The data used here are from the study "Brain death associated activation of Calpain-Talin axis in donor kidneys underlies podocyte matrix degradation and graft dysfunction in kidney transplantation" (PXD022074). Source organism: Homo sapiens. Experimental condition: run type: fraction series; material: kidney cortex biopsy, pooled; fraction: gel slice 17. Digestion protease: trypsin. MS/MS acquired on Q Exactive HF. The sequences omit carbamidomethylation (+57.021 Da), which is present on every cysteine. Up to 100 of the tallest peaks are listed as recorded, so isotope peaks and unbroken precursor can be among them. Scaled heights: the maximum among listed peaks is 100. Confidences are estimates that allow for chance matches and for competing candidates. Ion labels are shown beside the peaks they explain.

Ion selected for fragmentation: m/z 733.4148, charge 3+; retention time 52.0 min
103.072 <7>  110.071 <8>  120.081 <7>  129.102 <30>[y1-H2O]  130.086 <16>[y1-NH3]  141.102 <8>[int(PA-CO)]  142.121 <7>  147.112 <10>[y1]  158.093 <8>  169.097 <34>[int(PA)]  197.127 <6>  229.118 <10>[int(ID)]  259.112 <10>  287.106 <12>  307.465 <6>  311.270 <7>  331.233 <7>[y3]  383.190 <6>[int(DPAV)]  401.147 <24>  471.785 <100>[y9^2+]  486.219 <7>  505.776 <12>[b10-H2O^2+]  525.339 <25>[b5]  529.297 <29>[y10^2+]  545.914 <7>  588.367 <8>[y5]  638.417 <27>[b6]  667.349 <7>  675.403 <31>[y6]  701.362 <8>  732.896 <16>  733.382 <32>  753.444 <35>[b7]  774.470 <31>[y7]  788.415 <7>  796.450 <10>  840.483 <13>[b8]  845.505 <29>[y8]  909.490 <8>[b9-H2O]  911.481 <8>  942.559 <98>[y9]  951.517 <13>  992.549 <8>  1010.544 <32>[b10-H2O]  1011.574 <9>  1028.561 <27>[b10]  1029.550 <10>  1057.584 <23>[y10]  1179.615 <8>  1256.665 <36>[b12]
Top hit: [+26.0157]-KGSLLIDSSTIDPAVSKELAK
Chance of being right: 35%
Also possible: none